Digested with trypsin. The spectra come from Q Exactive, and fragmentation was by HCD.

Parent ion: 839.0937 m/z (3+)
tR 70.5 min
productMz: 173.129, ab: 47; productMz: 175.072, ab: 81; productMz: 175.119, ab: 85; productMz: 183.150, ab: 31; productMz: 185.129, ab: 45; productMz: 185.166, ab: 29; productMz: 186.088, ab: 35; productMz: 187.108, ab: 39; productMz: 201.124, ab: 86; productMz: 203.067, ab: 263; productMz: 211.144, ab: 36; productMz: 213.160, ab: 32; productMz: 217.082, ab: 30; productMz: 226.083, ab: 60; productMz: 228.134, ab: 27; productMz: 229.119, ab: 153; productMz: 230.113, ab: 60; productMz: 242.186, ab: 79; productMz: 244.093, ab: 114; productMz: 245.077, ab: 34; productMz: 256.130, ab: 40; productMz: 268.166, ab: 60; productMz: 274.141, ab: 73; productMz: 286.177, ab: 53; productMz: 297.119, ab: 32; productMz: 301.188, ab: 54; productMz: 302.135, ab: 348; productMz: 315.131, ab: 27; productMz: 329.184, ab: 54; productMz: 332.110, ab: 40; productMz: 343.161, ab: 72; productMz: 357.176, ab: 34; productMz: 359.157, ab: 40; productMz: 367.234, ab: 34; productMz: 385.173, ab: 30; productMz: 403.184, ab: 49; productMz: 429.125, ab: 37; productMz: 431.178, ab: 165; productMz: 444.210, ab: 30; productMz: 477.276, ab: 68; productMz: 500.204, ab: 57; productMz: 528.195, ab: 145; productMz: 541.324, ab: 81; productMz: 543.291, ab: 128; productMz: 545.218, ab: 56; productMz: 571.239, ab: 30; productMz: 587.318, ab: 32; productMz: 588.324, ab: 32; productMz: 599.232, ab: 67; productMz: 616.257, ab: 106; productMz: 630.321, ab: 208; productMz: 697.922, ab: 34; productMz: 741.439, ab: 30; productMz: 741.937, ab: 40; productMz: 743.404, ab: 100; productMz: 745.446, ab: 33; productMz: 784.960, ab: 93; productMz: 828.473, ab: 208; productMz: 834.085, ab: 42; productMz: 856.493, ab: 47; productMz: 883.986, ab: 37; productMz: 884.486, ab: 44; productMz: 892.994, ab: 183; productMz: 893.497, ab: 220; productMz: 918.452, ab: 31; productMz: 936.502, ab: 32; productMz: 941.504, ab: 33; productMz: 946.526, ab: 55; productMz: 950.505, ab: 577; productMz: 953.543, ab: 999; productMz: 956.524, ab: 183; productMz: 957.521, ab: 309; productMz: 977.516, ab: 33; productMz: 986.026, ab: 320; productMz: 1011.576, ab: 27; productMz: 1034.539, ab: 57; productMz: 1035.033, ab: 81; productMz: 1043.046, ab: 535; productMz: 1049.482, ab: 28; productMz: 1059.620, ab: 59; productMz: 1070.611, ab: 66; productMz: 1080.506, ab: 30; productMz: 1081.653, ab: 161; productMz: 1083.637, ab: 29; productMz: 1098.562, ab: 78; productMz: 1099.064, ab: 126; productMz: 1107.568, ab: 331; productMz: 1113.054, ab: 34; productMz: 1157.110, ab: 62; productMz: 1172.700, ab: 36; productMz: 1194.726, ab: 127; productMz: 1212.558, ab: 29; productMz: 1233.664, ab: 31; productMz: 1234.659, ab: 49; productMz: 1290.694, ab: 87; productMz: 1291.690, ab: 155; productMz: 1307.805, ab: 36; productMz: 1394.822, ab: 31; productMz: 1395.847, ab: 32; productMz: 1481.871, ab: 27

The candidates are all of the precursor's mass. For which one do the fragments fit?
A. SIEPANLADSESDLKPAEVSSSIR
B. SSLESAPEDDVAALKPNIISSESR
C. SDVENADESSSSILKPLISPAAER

The answer is SDVENADESSSSILKPLISPAAER, option C.

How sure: high
Peaks accounted for: SI-CO internal 173.129; a(2) 175.072; y(1) 175.119; PL-CO internal 183.150; NA internal 186.088; SI internal 201.124; b(2) 203.067; PL internal 211.144; ES internal 217.082; EN-H2O internal 226.083; VE internal 229.119; LK internal 242.186; EN internal 244.093; DE internal 245.077; SPA internal 256.130; a(3) 274.141; ENA-H2O internal 297.119; b(3) 302.135; ENA internal 315.131; DES internal 332.110; VEN internal 343.161; a(4) 403.184; b(4) 431.178; y(9) 2+ 477.276; b(5)-NH3 528.195; y(10) 2+ 541.324; y(5) 543.291; b(5) 545.218; b(6)-NH3 599.232; b(6) 616.257; y(6) 630.321; y(13) 2+ 697.922; y(14) 2+ 741.439; y(14) 2+ isotope 741.937; y(7) 743.404; y(15) 2+ 784.960; y(16) 2+ 828.473; y(8) 856.493; y(17)-H2O 2+ 883.986; y(17)-NH3 2+ 884.486; y(17) 2+ 892.994; y(17) 2+ isotope 893.497; y(18)-H2O 2+ 941.504; y(18) 2+ 950.505; y(9) 953.543; y(19)-NH3 2+ 977.516; y(19) 2+ 986.026; y(20)-NH3 2+ 1034.539; y(20)-NH3 2+ isotope 1035.033; y(20) 2+ 1043.046; y(21)-H2O 2+ 1098.562; y(21)-NH3 2+ 1099.064; y(21) 2+ 1107.568; y(22) 2+ 1157.110; y(11) 1194.726; y(12) 1307.805; y(14) 1481.871